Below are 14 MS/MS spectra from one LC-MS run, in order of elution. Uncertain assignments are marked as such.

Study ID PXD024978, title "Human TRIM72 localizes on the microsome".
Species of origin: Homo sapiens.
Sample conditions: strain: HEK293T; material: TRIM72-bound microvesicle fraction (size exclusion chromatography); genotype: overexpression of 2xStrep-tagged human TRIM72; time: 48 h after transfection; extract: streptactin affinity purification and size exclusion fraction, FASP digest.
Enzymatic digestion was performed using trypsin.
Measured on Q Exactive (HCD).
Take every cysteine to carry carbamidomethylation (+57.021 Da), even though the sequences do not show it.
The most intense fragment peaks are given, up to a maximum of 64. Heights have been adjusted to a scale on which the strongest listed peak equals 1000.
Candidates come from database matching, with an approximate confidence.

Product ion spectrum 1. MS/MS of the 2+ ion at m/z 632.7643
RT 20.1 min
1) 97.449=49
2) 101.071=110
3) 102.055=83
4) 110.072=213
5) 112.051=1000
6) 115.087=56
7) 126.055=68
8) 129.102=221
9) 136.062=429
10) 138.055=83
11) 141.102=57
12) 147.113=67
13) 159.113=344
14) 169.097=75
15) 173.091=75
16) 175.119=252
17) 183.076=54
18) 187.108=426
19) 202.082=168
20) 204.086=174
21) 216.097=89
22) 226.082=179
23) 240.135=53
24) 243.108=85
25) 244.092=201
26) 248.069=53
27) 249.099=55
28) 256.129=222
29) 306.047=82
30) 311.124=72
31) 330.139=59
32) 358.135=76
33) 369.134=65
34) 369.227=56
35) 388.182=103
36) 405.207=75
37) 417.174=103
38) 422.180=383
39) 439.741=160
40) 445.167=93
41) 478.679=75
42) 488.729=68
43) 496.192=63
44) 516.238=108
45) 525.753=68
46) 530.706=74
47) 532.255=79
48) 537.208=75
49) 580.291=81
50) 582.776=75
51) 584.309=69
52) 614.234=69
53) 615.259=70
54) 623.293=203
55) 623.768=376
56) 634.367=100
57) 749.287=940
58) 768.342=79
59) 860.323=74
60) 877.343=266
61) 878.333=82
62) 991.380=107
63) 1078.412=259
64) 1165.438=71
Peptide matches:
* VSSNQDPDSCR (prob. 99%)
Chemical formula: C47H77N17O22S
Matched intensity: 54%
Order not fixed by the main ion series: D6-P7, S9-C10
Assigned peaks: 749.287 y6 | 187.108 b2 | 422.180 y3 | 623.768 p-H2O 2+ | 159.113 a2 | 877.343 y7 | 1078.412 y9 | 175.119 y1 | 256.129 b3-H2O | 244.092 int(QD) | 202.082 int(SN) | 101.071 immonium Q | 516.238 b5 | 991.380 y8 | 388.182 b4 | 417.174 int(SSNQ) | 445.167 int(SNQD) | 216.097 int(QD-CO) | 243.108 int(NQ) | 358.135 int(NQD) | 169.097 b2-H2O | 537.208 y4 | 860.323 y7-NH3 | 530.706 y9-H2O 2+ | 1165.438 y10 | 614.234 b6-NH3 | 496.192 y8 2+ | 330.139 int(SNQ) | 248.069 int(SC)

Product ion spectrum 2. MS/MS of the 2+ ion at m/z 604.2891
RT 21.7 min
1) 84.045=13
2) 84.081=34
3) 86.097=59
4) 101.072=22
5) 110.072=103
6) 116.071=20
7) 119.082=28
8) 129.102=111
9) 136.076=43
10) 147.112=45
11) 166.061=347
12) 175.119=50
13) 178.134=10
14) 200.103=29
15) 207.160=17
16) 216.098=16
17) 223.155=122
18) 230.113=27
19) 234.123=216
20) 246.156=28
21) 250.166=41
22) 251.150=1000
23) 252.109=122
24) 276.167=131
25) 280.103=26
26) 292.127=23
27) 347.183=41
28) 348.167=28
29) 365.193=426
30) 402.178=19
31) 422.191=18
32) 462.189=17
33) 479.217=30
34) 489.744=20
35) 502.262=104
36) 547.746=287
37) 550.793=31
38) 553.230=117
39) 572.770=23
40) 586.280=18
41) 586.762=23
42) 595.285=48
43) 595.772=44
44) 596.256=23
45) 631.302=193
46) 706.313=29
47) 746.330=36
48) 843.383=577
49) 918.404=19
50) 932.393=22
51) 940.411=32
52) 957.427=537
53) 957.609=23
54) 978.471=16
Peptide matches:
* IHNPDEPETR (prob. 99%)
Chemical formula: C50H78N16O19
Matched intensity: 73%
Order not fixed by the main ion series: P7-E8
Assigned peaks: 251.150 b2 | 843.383 y7 | 957.427 y8 | 365.193 b3 | 547.746 y9 2+ | 631.302 y5 | 276.167 y2 | 252.109 int(HN) | 223.155 a2 | 502.262 y4 | 110.072 immonium H | 86.097 immonium L/I | 175.119 y1 | 595.285 p-H2O 2+ | 595.772 p-NH3 2+ | 347.183 b3-H2O | 746.330 y6 | 479.217 y8 2+ | 706.313 b6 | 348.167 b3-NH3 | 422.191 y7 2+ | 84.045 immonium E-H2O

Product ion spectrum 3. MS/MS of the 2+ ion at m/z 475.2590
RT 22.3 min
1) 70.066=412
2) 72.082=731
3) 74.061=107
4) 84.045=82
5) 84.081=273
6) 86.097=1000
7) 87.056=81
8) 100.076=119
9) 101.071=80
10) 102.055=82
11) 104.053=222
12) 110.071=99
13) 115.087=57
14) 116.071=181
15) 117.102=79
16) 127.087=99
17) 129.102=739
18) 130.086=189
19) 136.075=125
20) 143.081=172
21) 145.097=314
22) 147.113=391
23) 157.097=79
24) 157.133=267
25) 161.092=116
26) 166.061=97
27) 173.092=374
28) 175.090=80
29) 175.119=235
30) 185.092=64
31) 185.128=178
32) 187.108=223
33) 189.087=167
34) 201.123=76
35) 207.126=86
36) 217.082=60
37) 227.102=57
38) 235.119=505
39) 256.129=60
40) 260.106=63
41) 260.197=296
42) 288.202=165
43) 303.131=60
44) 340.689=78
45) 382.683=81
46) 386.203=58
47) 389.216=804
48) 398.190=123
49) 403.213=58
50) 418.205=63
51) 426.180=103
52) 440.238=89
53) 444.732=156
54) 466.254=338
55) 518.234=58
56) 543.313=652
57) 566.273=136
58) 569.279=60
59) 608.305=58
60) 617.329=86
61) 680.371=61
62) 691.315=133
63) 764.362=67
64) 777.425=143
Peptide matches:
* ATPHPGELK (prob. 99%)
Chemical formula: C42H68N12O13
Matched intensity: 57%
Order not fixed by the main ion series: A1-T2, P5-E7
Assigned peaks: 86.097 immonium L/I | 389.216 y7 2+ | 129.102 y1-H2O | 543.313 y5 | 235.119 int(PH) | 70.066 immonium P | 147.113 y1 | 173.092 b2 | 466.254 p-H2O 2+ | 145.097 a2 | 260.197 y2 | 84.081 immonium K-NH3 | 130.086 y1-NH3 | 777.425 y7 | 74.061 immonium T | 110.071 immonium H | 207.126 int(PH-CO) | 102.055 immonium E | 84.045 immonium E-H2O | 340.689 y6 2+ | 680.371 y6 | 518.234 int(PHPGE)

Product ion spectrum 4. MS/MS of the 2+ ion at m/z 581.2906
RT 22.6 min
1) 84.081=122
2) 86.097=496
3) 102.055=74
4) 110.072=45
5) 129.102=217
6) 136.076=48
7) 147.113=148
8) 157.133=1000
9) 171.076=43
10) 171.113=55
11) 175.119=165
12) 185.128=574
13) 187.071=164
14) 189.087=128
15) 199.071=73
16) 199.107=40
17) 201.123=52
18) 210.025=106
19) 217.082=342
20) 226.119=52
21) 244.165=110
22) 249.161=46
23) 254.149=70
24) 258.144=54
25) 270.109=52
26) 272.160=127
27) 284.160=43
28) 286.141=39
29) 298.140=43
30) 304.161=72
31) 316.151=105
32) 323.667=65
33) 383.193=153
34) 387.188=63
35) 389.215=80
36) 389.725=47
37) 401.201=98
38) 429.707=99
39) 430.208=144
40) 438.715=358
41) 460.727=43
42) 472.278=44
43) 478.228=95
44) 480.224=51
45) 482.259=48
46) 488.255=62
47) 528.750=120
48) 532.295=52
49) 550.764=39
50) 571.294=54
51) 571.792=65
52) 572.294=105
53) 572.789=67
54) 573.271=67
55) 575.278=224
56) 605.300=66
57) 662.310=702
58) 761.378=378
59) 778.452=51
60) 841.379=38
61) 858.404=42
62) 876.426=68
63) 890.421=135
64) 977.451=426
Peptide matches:
* ALSEVSGENQK (prob. 99%)
Chemical formula: C47H80N14O20
Matched intensity: 70%
Order not fixed by the main ion series: A1-L2, G7-E8, N9-Q10
Assigned peaks: 157.133 a2 | 662.310 y6 | 185.128 b2 | 86.097 immonium L/I | 977.451 y9 | 761.378 y7 | 217.082 int(SE) | 575.278 y5 | 129.102 y1-H2O | 187.071 int(GE) | 383.193 b4-H2O | 147.113 y1 | 890.421 y8 | 189.087 int(SE-CO) | 272.160 b3 | 84.081 immonium K-NH3 | 244.165 a3 | 316.151 int(SEV) | 401.201 b4 | 389.215 y3 | 102.055 immonium E | 199.071 int(SE-H2O) | 254.149 b3-H2O | 258.144 y2-NH3 | 201.123 int(LS) | 480.224 y9-H2O 2+ | 482.259 b5-H2O | 298.140 int(SEV-H2O)

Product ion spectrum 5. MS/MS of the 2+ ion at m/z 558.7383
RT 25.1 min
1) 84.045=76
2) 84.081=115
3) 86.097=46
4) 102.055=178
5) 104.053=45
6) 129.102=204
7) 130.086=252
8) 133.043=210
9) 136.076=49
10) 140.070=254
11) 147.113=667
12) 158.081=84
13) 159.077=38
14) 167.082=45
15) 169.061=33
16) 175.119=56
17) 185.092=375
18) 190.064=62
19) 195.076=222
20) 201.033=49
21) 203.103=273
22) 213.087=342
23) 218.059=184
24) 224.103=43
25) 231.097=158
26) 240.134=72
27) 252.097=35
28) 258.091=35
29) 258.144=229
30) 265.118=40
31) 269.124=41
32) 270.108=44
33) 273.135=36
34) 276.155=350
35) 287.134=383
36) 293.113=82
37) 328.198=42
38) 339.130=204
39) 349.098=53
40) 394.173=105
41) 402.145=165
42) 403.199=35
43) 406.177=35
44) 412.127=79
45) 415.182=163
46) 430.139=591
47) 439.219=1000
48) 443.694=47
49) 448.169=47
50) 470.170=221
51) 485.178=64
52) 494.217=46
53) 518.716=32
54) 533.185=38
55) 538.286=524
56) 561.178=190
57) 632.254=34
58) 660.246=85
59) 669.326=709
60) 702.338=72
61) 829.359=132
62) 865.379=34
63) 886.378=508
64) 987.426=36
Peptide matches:
* ETGCMVYEK (prob. 99%)
Chemical formula: C46H73N11O17S2
Matched intensity: 73%
Order not fixed by the main ion series: none
Assigned peaks: 439.219 y3 | 669.326 y5 | 147.113 y1 | 430.139 b4-H2O | 538.286 y4 | 886.378 y7 | 276.155 y2 | 213.087 b2-H2O | 203.103 a2 | 130.086 y1-NH3 | 258.144 y2-H2O | 133.043 immonium C(cam) | 129.102 y1-H2O | 561.178 b5-H2O | 218.059 int(GC) | 102.055 a1 | 415.182 y6 2+ | 231.097 b2 | 829.359 y6 | 84.081 immonium K-NH3 | 660.246 b6-H2O | 293.113 int(YE) | 84.045 immonium E-H2O | 190.064 int(GC-CO) | 349.098 int(GCM) | 136.076 immonium Y | 448.169 int(GCMV) | 443.694 y7 2+ | 494.217 y8 2+ | 104.053 immonium M | 270.108 b3-H2O | 265.118 int(YE-CO) | 159.077 int(TG) | 987.426 y8 | 406.177 y6-H2O 2+

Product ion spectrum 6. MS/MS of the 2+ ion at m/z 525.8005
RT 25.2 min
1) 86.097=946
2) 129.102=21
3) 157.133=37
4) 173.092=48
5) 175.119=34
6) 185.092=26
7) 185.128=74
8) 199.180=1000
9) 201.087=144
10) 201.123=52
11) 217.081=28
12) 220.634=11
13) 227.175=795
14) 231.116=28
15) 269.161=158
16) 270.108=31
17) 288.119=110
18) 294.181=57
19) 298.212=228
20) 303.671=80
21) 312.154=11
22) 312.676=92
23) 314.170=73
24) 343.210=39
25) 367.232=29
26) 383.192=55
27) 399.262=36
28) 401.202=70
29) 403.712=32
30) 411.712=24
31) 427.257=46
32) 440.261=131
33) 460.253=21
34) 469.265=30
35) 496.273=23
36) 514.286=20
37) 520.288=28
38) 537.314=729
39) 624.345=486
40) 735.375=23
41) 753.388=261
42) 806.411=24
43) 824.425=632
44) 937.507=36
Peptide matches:
* ILAESPPPAR (prob. 99%)
Chemical formula: C47H79N13O14
Matched intensity: 95%
Order not fixed by the main ion series: P8-A9
Assigned peaks: 199.180 a2 | 86.097 immonium L/I | 227.175 b2 | 537.314 y5 | 824.425 y8 | 624.345 y6 | 753.388 y7 | 298.212 b3 | 269.161 y5 2+ | 201.087 int(AE) | 440.261 y4 | 288.119 int(AES) | 312.676 y6 2+ | 303.671 y6-H2O 2+ | 185.128 int(LA) | 314.170 int(LAE) | 401.202 int(LAES) | 173.092 int(AE-CO) | 427.257 b4 | 343.210 y3 | 157.133 int(LA-CO) | 399.262 a4 | 937.507 y9 | 175.119 y1 | 403.712 y8-H2O 2+ | 270.108 int(AES-H2O) | 217.081 int(ES) | 520.288 y5-NH3 | 185.092 int(SP) | 806.411 y8-H2O | 735.375 y7-H2O | 496.273 b5-H2O | 460.253 y9-H2O 2+ | 514.286 b5

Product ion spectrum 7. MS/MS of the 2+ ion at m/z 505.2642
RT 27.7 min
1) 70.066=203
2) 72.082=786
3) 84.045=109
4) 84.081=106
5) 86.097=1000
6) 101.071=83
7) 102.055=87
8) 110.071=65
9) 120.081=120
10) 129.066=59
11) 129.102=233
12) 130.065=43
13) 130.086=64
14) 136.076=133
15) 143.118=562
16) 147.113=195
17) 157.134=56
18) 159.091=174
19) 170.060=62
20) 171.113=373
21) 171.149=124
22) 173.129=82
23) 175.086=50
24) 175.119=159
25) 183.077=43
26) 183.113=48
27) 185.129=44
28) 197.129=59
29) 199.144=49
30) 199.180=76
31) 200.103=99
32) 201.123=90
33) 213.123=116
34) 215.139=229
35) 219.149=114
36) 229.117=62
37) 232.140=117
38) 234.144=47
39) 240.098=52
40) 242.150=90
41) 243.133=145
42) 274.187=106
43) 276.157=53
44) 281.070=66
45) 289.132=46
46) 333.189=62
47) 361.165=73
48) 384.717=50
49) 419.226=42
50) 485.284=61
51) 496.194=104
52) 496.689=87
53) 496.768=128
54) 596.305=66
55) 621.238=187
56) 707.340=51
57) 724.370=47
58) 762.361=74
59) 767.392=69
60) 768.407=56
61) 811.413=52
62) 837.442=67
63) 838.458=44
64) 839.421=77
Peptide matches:
* LEELYNTK (prob. 60%)
Assigned peaks: 86.097 immonium L/I | 129.102 y1-H2O | 215.139 a2 | 147.113 y1 | 243.133 b2 | 136.076 immonium Y | 84.045 immonium E-H2O | 84.081 immonium K-NH3 | 102.055 immonium E | 762.361 b6 | 767.392 y6 | 130.086 y1-NH3

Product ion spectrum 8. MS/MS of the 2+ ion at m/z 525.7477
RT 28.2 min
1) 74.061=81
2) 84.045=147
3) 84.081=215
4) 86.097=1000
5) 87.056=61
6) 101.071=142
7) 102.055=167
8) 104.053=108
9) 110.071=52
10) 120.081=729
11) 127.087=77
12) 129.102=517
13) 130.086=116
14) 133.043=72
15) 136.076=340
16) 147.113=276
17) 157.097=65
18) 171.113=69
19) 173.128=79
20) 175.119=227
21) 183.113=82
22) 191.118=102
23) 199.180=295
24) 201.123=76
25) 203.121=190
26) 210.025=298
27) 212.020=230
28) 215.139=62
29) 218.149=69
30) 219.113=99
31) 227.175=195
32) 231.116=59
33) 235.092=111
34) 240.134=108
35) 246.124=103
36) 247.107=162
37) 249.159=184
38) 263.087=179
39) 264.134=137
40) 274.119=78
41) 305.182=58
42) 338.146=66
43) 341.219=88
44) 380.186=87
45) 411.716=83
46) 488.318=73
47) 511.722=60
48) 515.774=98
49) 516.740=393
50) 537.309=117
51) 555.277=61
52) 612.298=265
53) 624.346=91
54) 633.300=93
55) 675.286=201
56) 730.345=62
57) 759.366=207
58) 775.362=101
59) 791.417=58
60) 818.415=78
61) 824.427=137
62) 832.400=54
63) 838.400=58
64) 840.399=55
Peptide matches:
* QYFGSYSAK (prob. 99%)
Chemical formula: C49H67N11O15
Matched intensity: 39%
Order not fixed by the main ion series: Q1-Y2, S5-Y6
Assigned peaks: 120.081 immonium F | 129.102 y1-H2O | 516.740 p-H2O 2+ | 136.076 immonium Y | 147.113 y1 | 612.298 y6 | 84.081 immonium K-NH3 | 759.366 y7 | 84.045 immonium Q-NH3 | 101.071 a1 | 264.134 a2 | 130.086 y1-NH3 | 380.186 y7 2+ | 274.119 b2-H2O | 201.123 y2-NH3 | 218.149 y2 | 555.277 y5 | 305.182 y3

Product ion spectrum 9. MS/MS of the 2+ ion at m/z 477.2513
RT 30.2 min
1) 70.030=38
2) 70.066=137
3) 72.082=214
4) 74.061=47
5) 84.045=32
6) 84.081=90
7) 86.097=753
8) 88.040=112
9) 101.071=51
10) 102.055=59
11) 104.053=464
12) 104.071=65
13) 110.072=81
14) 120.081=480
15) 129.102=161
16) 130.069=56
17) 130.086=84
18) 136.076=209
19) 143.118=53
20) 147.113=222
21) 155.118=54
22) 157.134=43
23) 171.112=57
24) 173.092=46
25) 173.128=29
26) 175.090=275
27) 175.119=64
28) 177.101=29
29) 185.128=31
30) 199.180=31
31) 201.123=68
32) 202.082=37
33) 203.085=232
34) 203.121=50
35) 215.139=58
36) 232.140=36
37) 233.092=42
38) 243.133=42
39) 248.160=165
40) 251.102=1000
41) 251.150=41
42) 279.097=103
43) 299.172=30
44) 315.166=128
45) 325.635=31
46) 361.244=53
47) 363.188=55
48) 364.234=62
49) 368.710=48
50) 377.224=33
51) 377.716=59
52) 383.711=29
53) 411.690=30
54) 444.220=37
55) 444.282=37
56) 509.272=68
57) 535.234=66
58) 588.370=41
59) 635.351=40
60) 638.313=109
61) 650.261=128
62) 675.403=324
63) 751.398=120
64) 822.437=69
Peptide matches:
* DYSNLITK (prob. 99%)
Chemical formula: C42H68N10O15
Matched intensity: 48%
Order not fixed by the main ion series: D1-Y2, N4-L5
Assigned peaks: 251.102 a2 | 86.097 immonium L/I | 675.403 y6 | 147.113 y1 | 136.076 immonium Y | 248.160 y2 | 129.102 y1-H2O | 315.166 int(SNL) | 88.040 a1 | 279.097 b2 | 84.081 immonium K-NH3 | 130.086 y1-NH3 | 215.139 int(IT) | 361.244 y3 | 74.061 immonium T | 588.370 y5 | 202.082 int(SN)

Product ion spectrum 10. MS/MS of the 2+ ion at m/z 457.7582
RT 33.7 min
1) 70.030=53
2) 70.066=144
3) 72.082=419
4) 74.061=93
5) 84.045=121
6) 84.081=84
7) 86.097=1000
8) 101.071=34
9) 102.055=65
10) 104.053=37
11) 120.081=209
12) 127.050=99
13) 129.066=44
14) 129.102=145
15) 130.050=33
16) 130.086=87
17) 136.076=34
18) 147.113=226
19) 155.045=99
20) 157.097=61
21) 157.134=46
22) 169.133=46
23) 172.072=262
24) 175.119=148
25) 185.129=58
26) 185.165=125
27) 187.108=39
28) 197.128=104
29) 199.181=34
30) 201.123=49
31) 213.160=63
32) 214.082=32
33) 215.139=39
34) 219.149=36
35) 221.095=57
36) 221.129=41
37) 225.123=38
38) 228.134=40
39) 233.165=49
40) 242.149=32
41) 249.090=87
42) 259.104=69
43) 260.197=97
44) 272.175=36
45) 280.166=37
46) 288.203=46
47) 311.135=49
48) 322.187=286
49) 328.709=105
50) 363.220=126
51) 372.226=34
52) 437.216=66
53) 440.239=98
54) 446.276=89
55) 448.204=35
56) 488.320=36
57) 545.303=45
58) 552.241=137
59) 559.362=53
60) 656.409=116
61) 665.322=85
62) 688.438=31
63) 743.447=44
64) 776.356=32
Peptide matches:
* GNSPLWLK (prob. 99%)
Chemical formula: C43H67N11O11
Matched intensity: 44%
Order not fixed by the main ion series: G1-N2
Assigned peaks: 86.097 immonium L/I | 172.072 b2 | 147.113 y1 | 129.102 y1-H2O | 70.066 immonium P | 363.220 y6-H2O 2+ | 656.409 y5 | 328.709 y5 2+ | 155.045 b2-NH3 | 260.197 y2 | 446.276 y3 | 130.086 y1-NH3 | 84.081 immonium K-NH3 | 259.104 b3 | 559.362 y4 | 743.447 y6 | 372.226 y6 2+

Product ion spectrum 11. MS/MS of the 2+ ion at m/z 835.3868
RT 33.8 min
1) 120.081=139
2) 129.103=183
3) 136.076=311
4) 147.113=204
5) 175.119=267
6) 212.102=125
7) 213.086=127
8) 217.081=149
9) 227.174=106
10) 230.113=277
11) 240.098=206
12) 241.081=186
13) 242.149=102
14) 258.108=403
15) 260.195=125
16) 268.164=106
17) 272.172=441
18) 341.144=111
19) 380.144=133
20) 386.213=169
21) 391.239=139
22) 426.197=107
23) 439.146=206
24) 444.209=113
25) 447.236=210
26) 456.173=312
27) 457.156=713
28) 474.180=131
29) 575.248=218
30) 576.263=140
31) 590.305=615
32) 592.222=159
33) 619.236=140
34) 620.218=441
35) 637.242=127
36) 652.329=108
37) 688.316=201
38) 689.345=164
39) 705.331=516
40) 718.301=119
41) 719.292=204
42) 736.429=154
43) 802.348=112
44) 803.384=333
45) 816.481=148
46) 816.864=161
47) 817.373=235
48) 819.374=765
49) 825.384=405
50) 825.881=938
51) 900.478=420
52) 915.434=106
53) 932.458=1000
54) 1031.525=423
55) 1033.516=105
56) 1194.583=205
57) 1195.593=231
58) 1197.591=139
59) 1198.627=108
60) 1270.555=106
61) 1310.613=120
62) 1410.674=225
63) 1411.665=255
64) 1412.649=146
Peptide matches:
* [Gln->pyro-Glu]-QVVHLNLAEDCM[Oxidation]NK (prob. 60%)
Assigned peaks: 803.384 p-CH4SO 2+ | 447.236 b4 | 147.113 y1 | 129.103 y1-H2O

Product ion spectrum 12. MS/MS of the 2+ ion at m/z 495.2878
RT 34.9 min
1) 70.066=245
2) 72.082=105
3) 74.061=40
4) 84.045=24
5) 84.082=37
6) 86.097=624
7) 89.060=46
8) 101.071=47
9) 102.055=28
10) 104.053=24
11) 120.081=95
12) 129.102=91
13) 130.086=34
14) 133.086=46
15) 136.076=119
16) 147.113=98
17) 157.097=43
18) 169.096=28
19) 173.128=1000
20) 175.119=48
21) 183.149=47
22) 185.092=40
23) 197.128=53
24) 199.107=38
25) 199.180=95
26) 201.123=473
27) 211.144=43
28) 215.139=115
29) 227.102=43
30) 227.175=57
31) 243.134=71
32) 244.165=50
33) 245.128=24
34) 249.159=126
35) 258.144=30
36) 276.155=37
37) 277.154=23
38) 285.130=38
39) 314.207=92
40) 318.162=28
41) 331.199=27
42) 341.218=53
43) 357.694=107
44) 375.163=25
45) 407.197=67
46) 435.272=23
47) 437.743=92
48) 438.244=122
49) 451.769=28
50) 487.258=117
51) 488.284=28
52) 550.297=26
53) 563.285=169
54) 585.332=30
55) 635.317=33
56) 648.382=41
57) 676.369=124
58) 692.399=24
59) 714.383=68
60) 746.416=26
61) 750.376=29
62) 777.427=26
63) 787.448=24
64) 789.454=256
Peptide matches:
* TVLLGVMEK (prob. 99%)
Chemical formula: C44H80N10O13S
Matched intensity: 60%
Order not fixed by the main ion series: T1-V2, G5-V6
Assigned peaks: 173.128 a2 | 86.097 immonium L/I | 201.123 b2 | 789.454 y7 | 563.285 y5 | 676.369 y6 | 72.082 immonium V | 147.113 y1 | 199.180 int(LL-CO) | 314.207 b3 | 129.102 y1-H2O | 407.197 y3 | 227.175 int(LL) | 157.097 int(GV) | 74.061 a1 | 84.082 immonium K-NH3 | 276.155 y2 | 130.086 y1-NH3 | 258.144 y2-H2O | 102.055 immonium E | 84.045 immonium E-H2O | 104.053 immonium M

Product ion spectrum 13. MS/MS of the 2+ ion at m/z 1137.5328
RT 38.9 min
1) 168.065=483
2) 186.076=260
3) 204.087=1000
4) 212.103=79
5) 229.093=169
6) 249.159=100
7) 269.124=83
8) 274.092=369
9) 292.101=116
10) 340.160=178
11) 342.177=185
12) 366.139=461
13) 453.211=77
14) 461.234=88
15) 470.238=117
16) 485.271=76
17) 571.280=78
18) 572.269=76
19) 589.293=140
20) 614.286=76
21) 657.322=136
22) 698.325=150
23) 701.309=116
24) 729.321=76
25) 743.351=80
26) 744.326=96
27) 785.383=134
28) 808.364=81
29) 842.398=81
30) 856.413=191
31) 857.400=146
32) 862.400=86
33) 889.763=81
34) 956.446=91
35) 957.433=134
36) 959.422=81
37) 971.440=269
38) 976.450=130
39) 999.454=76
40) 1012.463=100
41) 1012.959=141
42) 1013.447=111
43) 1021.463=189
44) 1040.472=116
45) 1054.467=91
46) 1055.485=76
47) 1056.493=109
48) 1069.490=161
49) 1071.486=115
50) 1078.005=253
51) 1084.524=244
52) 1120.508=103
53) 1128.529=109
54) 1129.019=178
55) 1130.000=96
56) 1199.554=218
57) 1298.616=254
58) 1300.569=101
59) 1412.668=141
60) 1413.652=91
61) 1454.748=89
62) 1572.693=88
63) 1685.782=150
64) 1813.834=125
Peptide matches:
* LEGGKGDQADLDVNCLQNNLT (prob. 99%)
Chemical formula: C92H152N28O37S
Matched intensity: 45%
Order not fixed by the main ion series: L1-K5, G6-D7
Assigned peaks: 971.440 b10 | 1298.616 b13 | 1078.005 b20 2+ | 1084.524 b11 | 1199.554 b12 | 856.413 b9 | 1021.463 b19 2+ | 342.177 int(NNL) | 1129.019 p-NH3 2+ | 229.093 int(NN) | 1069.490 b20-NH3 2+ | 698.325 b14-NH3 2+ | 1685.782 b16 | 1012.959 b19-NH3 2+ | 1412.668 b14 | 589.293 y5 | 657.322 b7 | 785.383 b8 | 976.450 y8 | 1813.834 b17 | 470.238 int(LQNN) | 1128.529 p-H2O 2+ | 1012.463 b19-H2O 2+ | 461.234 y4 | 1572.693 b15 | 862.400 y7 | 959.422 y8-NH3 | 571.280 y5-H2O | 485.271 b5 | 572.269 y5-NH3

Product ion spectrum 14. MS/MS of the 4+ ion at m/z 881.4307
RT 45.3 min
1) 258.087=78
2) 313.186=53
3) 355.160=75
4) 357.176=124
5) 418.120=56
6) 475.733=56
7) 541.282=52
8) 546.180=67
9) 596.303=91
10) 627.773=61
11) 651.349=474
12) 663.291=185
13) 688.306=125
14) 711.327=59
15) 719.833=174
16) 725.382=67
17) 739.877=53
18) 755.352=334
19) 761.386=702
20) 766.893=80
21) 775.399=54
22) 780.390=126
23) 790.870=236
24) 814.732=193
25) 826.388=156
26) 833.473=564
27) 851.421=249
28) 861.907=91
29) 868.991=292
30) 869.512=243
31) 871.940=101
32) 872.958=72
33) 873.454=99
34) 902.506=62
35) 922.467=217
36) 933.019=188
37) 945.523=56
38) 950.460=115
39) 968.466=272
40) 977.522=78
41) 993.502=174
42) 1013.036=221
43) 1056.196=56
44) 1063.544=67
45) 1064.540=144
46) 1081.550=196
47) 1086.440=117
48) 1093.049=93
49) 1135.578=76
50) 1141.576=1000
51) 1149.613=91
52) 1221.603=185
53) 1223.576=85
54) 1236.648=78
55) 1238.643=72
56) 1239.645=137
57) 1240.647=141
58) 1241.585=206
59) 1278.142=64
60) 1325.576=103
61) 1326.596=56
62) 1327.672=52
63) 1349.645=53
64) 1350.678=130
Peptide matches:
* VAGEPAADGTVLCPCCQAPTRPQALSTNLQLAR (prob. 90%)
Chemical formula: C146H244N46O49S3
Matched intensity: 51%
Order not fixed by the main ion series: V1-E4, P5-A7, G9-T10, P19-L25, S26-R33
Assigned peaks: 1141.576 y20 2+ | 761.386 y20 3+ | 833.473 y15 2+ | 868.991 y16 2+ | 968.466 b11 | 1013.036 y18 2+ | 1241.585 b13 | 1081.550 b12 | 814.732 y21 3+ | 933.019 y17 2+ | 1221.603 y21 2+ | 357.176 b4 | 950.460 b11-H2O | 1093.049 y19 2+ | 596.303 b7 | 1223.576 b13-H2O | 355.160 int(AGEP) | 546.180 int(PCCQ) | 1063.544 b12-H2O | 1278.142 y22 2+ | 902.506 y8 | 711.327 b8 | 1056.196 y29 3+ | 418.120 int(CPC) | 313.186 int(QAL) | 1327.672 y23 2+